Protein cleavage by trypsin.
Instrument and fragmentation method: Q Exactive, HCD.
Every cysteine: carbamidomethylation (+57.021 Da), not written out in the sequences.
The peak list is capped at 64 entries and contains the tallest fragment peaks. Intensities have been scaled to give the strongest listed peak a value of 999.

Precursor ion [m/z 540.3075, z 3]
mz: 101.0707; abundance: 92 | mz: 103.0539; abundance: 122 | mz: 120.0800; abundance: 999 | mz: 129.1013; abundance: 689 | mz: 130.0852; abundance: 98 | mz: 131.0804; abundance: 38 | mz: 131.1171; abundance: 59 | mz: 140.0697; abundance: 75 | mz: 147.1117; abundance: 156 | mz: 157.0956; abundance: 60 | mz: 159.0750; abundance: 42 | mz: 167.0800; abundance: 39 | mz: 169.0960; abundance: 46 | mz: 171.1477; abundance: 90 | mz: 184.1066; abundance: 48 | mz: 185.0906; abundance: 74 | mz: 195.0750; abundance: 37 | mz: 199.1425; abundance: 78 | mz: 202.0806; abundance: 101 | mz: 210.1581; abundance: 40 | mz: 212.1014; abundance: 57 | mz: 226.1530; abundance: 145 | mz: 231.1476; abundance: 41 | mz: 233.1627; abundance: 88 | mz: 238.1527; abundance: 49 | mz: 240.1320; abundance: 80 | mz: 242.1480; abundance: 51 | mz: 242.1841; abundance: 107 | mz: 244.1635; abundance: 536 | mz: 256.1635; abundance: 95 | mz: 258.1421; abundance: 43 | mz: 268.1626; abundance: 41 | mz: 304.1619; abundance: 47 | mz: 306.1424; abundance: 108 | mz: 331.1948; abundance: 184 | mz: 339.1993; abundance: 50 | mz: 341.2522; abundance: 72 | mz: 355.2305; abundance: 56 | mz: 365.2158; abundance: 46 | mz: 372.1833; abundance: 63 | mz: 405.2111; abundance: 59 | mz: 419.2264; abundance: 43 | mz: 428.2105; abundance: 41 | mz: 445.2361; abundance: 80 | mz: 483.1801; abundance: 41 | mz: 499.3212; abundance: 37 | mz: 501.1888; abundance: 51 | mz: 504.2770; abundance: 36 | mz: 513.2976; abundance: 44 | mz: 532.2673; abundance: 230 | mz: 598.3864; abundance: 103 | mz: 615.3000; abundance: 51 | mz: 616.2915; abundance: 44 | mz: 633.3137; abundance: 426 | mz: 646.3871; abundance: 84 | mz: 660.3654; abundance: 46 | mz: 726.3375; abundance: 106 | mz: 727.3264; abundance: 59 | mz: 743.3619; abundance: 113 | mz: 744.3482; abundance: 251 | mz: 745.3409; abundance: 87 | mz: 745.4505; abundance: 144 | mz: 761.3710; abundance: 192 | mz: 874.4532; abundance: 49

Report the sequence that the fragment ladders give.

The neutral mass of the precursor (m/z 540.3075, 3+) is 1617.901 Da.

For the y series, read from the C-terminus and start from water plus a proton (19.018):
y1 147.1117: +128.0939 = K
y2 244.1635: +97.0518 = P
y3 331.1948: +87.0313 = S
y4 445.2361: +114.0413 = N
y5 532.2673: +87.0312 = S
y6 633.3137: +101.0464 = T
y7 761.3710: +128.0573 = Q
y8 874.4532: +113.0822 = L/I
Final y -> MH+: 744.45 = residues not identified by this step

The b ions, taken from the N-terminus, build up from a proton (1.007):
b2 242.1841: +241.1768 = a gap consistent with K + L/I
b3 341.2522: +99.0681 = V
b? 598.3864: +257.1342 = a gap consistent with A + W, or E + K, or R + T
b? 745.4505: +147.0641 = F

From these steps alone: [241.1768 Da]V[257.1342 Da]FLQTSNSPK. L is written for L/I.

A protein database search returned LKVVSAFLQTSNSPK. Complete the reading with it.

- LK: calculated 241.179, observed 241.1768
- VSA: calculated 257.138, observed 257.1342
Calculated mass 1617.909 Da; observed 1617.901 Da.

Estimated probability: 99%
Peak labels: Q immonium (101.0707), F immonium (120.0800), y1-H2O (129.1013), y1-NH3 (130.0852), int(SA-CO) (131.0804), y1 (147.1117), y3-H2O++ (157.0956), int(SA) (159.0750), int(SP-H2O) (167.0800), int(VV-CO) (171.1477), int(SP) (185.0906), int(VV) (199.1425), int(SN) (202.0806), y2-H2O (226.1530), int(VSA-H2O) (240.1320), int(LQ) (242.1480), b2 (242.1841), y2 (244.1635), int(VSA) (258.1421), int(SAF) (306.1424), y3 (331.1948), b3 (341.2522), y7-H2O++ (372.1833), int(VSAF) (405.2111), int(SAFL) (419.2264), y4-NH3 (428.2105), y4 (445.2361), y5 (532.2673), b6 (598.3864), y6-H2O (615.3000), y6-NH3 (616.2915), y6 (633.3137), y7-H2O (743.3619), y7-NH3 (744.3482), b7 (745.4505), y7 (761.3710), y8 (874.4532)